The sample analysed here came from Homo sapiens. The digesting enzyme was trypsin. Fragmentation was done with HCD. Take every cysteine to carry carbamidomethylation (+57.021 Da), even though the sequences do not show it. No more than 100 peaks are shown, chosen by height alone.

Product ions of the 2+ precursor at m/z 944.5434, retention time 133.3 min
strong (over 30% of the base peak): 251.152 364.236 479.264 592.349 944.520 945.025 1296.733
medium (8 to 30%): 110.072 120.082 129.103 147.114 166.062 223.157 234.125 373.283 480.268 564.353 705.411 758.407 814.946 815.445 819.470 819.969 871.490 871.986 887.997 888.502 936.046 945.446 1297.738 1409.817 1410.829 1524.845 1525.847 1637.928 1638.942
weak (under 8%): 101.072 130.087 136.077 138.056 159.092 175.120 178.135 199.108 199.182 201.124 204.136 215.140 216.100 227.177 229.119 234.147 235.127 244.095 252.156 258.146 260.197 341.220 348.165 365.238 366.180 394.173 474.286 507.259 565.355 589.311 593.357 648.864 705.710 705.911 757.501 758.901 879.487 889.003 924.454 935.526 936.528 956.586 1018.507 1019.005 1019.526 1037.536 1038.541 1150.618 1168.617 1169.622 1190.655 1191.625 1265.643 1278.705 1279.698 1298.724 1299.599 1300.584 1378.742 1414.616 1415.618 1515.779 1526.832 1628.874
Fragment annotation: 101.072 is imm Q, 110.072 is imm H, 129.103 is y_1-18, 130.087 is y_1-17, 147.114 is y_1, 199.182 is internal-IL-28, 201.124 is internal-ID-28, 216.100 is internal-NE-28, 223.157 is a_2, 227.177 is internal-IL, 229.119 is internal-ID, 244.095 is internal-NE, 251.152 is b_2, 252.156 is b_2 13C, 260.197 is y_2, 364.236 is b_3, 365.238 is b_3 13C, 366.180 is internal-HID, 373.283 is y_3, 479.264 is b_4, 480.268 is b_4 13C, 564.353 is a_5, 565.355 is a_5 13C, 592.349 is b_5, 593.357 is b_5 13C, 648.864 is y_11^2, 705.411 is y_12^2, 705.911 is y_12^2 13C, 757.501 is y_6, 758.407 is b_13^2, 814.946 is b_14^2, 815.445 is b_14^2 13C, 819.470 is y_14^2, 819.969 is y_14^2 13C, 871.490 is b_15^2, 871.986 is b_15^2 13C, 879.487 is y_15-17^2, 887.997 is y_15^2, 888.502 is y_15^2 13C, 889.003 is y_15^2 13C2, 956.586 is y_8, 1296.733 is y_11, 1297.738 is y_11 13C, 1409.817 is y_12, 1410.829 is y_12 13C, 1524.845 is y_13, 1525.847 is y_13 13C, 1628.874 is b_14, 1637.928 is y_14, 1638.942 is y_14 13C
Putative peptide: IHIDLPNEQARLDILK
Estimated confidence: secure, 99%
Formula: C84H142N24O25
Monoisotopic mass: 1887.0578 Da
Error: +7.6 ppm
Bond coverage: 10 of 15
Protein match: 26S proteasome regulatory subunit 10B (PSMC6, P62333)
Protein positions: 299-314
Protein's organism: Homo sapiens
Precursor neutral mass: 1887.072 Da
Residues whose order the peaks leave open: P6-E8, Q9-A10, R11-D13